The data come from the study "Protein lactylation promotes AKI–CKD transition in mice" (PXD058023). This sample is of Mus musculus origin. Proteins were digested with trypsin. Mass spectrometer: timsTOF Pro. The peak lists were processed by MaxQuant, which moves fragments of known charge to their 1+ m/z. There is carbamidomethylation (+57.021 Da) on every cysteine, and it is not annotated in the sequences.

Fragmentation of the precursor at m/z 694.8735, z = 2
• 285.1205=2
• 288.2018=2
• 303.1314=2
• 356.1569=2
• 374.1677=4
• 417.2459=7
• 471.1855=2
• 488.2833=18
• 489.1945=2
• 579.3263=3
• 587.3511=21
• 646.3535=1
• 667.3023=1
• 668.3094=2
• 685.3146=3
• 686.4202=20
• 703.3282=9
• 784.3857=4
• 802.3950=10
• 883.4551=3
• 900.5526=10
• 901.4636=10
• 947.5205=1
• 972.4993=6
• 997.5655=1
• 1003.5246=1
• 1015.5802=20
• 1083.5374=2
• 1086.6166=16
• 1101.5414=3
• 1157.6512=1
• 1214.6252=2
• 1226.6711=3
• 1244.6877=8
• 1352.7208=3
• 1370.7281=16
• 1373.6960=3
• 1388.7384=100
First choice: GSSAADK[hydroxyisobutyryl]VVAEIR (90%)
Calculated monoisotopic mass: 1387.7307 Da
Explained intensity: 91%
Cleavages seen: 11 of 12
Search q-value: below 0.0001
Protein: Peroxisomal multifunctional enzyme type 2 (Hsd17b4, P51660)
Protein's organism: Mus musculus
Annotation: y_2 +IR 288.2018 | y_3 +E 417.2459 | y_4 +A 488.2833 | y_5 +V 587.3511 | y_6 +V 686.4202 | y_7 +K[hydroxyisobutyryl] 900.5526 | y_8 +D 1015.5802 | y_9 +A 1086.6166 | y_10 +A 1157.6512 | y_10++ 579.3263 | y_11 +S 1244.6877 | b_4 303.1314 | b_5 +A 374.1677 | b_6 +D 489.1945 | b_7 +K[hydroxyisobutyryl] 703.3282 | b_8 +V 802.3950 | b_9 +V 901.4636 | b_10 +A 972.4993 | b_11 +E 1101.5414 | b_12 +I 1214.6252 | y_8-H2O 997.5655 | y_11-H2O 1226.6711 | b_4-H2O 285.1205 | b_5-H2O 356.1569 | b_6-H2O 471.1855 | b_7-H2O 685.3146 | b_8-H2O 784.3857 | b_9-H2O 883.4551 | b_11-H2O 1083.5374 | precursor 1388.7384